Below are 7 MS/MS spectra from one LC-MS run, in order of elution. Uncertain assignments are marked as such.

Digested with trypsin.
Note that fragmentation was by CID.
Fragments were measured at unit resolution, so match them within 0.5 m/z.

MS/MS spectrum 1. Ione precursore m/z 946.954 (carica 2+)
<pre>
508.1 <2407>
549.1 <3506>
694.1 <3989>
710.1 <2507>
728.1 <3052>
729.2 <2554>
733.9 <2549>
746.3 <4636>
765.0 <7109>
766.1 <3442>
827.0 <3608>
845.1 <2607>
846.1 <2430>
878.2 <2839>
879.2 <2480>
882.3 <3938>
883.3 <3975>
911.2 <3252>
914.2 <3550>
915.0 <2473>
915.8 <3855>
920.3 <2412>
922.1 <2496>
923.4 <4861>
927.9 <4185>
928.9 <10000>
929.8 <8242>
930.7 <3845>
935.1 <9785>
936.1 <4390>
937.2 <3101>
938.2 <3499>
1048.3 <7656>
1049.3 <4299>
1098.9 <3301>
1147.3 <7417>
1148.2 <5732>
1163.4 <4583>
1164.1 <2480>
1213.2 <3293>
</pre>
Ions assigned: 935.1 (y10), 1048.3 (y11), 1147.3 (y12), 765.0 (y8), 1148.2 (y12 isotope), 746.3 (b8), 936.1 (y10 isotope), 1049.3 (y11 isotope), 694.1 (y7), 938.2 (precursor-H2O²⁺), 766.1 (y8 isotope), 728.1 (b8-H2O), 878.2 (y9), 845.1 (b9), 508.1 (y5)
Match: SAGDSQTVVIGLAADSGC[+57.0215]GK, 0.90

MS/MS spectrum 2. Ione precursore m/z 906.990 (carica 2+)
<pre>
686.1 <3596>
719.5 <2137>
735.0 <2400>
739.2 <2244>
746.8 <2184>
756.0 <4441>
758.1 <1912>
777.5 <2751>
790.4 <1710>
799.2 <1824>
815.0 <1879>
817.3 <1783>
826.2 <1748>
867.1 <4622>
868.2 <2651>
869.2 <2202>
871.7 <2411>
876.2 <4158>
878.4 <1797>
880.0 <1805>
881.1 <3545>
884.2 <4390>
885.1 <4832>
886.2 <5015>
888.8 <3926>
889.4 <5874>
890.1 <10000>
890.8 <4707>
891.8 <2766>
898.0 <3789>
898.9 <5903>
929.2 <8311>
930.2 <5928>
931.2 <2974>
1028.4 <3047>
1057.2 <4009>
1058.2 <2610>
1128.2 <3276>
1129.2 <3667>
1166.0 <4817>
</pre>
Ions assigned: 929.2 (y9), 930.2 (y9 isotope), 756.0 (b8), 884.2 (b9), 1057.2 (y10), 898.0 (precursor-H2O²⁺), 1058.2 (y10 isotope), 739.2 (b8-NH3), 815.0 (y16²⁺ or y8-NH3)
Match: ALAENSGLQPIETLSAAK, 0.40

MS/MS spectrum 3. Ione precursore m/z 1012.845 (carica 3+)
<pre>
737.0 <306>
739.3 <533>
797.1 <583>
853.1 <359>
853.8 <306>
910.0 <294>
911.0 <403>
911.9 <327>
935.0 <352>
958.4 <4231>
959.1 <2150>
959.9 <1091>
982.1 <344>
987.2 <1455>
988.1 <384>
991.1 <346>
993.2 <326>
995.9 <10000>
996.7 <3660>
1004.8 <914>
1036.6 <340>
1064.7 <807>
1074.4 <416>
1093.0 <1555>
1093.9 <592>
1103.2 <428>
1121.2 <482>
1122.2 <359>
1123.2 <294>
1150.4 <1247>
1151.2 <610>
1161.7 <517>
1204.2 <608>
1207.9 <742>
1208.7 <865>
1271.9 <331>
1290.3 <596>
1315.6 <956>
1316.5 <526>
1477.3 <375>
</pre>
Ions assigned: 958.4 (y17²⁺), 1093.0 (y20²⁺), 1150.4 (y21²⁺), 1315.6 (y24²⁺), 1064.7 (y19²⁺), 910.0 (y16²⁺)
Match: YAATSQDN[+0.9840]GLVPIVEPEILLDGEHGIER, 0.85

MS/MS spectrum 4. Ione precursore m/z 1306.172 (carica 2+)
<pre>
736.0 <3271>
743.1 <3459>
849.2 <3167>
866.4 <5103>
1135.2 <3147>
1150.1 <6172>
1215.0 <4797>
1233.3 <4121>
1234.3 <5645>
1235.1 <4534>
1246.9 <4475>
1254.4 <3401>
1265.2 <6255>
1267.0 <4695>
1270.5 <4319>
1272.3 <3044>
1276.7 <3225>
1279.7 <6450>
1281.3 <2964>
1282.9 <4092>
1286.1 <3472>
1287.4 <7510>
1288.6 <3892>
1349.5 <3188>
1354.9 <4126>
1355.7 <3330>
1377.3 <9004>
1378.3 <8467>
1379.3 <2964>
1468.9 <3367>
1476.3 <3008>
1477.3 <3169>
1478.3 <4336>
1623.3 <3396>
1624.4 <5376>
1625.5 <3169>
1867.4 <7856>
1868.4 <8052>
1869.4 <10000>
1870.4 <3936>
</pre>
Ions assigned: 1377.3 (y12), 1378.3 (y12 isotope), 1150.1 (y10), 1233.3 (b11), 743.1 (b7), 736.0 (y6), 1477.3 (y13 isotope), 849.2 (y7), 1476.3 (y13)
Match: LIDQSGEPFFVLNSDVISEYPLK as its M+1 isotope, 0.45

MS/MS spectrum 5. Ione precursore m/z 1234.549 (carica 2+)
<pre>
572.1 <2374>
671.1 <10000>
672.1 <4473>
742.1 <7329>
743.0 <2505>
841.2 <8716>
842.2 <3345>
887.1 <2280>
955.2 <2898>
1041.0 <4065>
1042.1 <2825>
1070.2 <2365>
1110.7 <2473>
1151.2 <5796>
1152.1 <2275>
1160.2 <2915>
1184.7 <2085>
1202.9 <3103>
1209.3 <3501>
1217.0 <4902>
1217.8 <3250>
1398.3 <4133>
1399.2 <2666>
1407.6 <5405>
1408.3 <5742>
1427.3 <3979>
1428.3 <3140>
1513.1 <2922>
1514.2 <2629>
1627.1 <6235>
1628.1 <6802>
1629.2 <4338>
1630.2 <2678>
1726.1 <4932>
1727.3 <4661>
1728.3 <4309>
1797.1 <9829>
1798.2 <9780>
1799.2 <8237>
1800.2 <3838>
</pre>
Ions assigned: 671.1 (b6), 841.2 (b8), 742.1 (b7), 672.1 (b6 isotope), 1398.3 (y11), 1041.0 (y8), 1427.3 (b13), 842.2 (b8 isotope), 1428.3 (b13 isotope), 955.2 (b9), 1042.1 (y8 isotope), 1399.2 (y11 isotope), 743.0 (b7 isotope), 572.1 (b5), 1070.2 (b10)
Match: DDVELVAVNDPFITTDYM[+15.9949]TYM, 0.65 / DDVELVAVNDPFITTDYMTYM[+15.9949], 0.10
The site of the modification is ambiguous.

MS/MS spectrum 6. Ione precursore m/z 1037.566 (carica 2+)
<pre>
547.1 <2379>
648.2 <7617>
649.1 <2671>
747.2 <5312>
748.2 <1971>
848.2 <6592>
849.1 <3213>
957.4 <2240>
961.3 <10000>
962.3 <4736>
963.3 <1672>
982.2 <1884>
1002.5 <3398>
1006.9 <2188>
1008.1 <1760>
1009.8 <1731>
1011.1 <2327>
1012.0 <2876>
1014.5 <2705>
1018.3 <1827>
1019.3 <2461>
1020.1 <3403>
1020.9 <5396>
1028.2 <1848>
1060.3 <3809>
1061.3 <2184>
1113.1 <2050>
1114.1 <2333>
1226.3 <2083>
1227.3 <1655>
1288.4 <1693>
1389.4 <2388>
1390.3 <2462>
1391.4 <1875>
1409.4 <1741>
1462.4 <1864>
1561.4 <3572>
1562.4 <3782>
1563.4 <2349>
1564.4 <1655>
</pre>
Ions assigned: 961.3 (y8), 648.2 (y5), 848.2 (y7), 747.2 (y6), 962.3 (y8 isotope), 1060.3 (y9), 1562.4 (y14 isotope), 1561.4 (y14), 849.1 (y7 isotope), 1014.5 (b10), 649.1 (y5 isotope), 1390.3 (y12 isotope), 1389.4 (y12), 547.1 (y4), 1061.3 (y9 isotope), 1226.3 (b12), 1113.1 (b11), 748.2 (y6 isotope), 1028.2 (precursor-H2O²⁺), 1288.4 (y11), 1227.3 (b12 isotope)
Match: LQN[+0.9840]GVTATDLVLTVTQMLR, 0.90 / LQ[+0.9840]NGVTATDLVLTVTQMLR, 0.10
The site of the modification is ambiguous.

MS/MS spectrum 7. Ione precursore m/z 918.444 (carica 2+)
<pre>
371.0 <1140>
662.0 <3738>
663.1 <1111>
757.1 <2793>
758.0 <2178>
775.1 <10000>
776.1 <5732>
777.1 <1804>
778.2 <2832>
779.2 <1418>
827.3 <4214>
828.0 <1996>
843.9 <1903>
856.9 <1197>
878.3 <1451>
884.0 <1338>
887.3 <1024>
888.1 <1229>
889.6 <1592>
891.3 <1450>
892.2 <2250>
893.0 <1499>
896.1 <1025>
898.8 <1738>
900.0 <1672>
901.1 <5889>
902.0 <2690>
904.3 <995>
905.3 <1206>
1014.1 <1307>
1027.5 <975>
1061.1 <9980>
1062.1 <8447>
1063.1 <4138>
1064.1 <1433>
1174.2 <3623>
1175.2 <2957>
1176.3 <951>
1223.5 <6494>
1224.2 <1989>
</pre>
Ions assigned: -
Match: unknown